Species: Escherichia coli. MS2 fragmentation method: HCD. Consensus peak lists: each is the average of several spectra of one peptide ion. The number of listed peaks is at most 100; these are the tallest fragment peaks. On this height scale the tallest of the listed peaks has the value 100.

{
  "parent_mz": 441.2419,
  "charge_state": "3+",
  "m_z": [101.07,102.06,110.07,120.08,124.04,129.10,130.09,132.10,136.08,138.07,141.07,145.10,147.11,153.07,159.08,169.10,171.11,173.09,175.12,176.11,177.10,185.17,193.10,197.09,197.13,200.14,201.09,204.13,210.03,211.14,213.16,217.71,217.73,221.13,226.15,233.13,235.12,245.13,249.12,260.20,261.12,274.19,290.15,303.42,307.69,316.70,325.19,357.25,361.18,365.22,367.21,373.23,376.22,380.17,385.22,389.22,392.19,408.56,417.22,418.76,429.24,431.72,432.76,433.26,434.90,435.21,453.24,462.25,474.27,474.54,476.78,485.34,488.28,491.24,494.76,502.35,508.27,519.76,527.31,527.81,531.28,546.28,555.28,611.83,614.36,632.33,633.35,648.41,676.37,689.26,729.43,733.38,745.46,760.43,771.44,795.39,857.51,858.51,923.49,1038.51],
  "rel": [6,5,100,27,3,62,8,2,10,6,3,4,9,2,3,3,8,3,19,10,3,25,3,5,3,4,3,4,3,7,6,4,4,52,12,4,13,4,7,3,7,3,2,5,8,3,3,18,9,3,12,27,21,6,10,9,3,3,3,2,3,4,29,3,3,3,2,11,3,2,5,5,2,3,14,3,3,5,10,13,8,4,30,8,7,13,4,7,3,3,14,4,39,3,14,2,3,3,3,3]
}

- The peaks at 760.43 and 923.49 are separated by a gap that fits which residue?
  The gap equals 163.06 and corresponds to tyrosine (Y), which has a residue mass of 163.06.

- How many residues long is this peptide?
  Number of residues: 11.

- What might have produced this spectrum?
  VIADYEERKAK - secure

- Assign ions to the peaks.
  - y1-H2O, 129.10
- y9++, 555.28
- a2, 185.17
- y7++, 462.25
- immonium Y, 136.08
- y1, 147.11
- y1-NH3, 130.09
- y10++, 611.83
- y5-NH3++, 307.69
- y5-NH3, 614.36
- b2, 213.16
- y8++, 519.76
- immonium E, 102.06
- y9-H2O++, 546.28
- y2-H2O, 200.14
- y6, 760.43
- y8, 1038.51
- y4, 502.35
- y7, 923.49
- y7-H2O++, 453.24

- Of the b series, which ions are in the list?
  b2.

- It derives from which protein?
  Glycine--tRNA ligase beta subunit (glyS, P00961), residues 215 to 225.

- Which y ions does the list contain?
  y1, y4, y6, y7, y8, y9 and y10.